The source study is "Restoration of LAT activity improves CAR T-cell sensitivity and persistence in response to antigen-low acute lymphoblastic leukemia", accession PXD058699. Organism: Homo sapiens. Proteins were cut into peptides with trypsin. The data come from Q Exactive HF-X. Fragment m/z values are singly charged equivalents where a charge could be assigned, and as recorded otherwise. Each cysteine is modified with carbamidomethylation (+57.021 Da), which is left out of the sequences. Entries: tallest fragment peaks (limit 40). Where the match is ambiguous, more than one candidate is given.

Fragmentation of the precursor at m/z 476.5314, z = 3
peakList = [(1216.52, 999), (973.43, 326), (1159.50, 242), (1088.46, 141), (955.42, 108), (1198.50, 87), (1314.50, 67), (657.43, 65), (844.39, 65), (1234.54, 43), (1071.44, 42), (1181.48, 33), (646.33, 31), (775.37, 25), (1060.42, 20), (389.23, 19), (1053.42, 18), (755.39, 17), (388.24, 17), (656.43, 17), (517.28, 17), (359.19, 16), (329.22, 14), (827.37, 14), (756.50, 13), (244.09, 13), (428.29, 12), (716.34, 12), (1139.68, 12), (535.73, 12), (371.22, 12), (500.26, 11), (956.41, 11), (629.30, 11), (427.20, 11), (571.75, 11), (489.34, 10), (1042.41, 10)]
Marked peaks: int GAD (244.09), y3-NH3 (371.22), y3 (388.24), y4-NH3 (500.26), y4 (517.28), y5-NH3 (629.30), y5 (646.33), y6 (775.37), y7-H3PO4 (844.39), y8-H3PO4 (973.43), y9-H3PO4 (1088.46), y10-H3PO4 (1159.50), y11-H3PO4 (1216.52), y11 (1314.50)
Suggested sequence: LGADES(ph)EEEGRR
Confidence: 99%
Other possibilities: nothing close
PTMs: phosphorylation on S6
Mass error: -0.1 ppm
Cleavages seen: 5 of 11
Source protein: Nardilysin (NRDC, O43847)
Location: 81-92
Organism: Homo sapiens
Observed mass: 1426.572 Da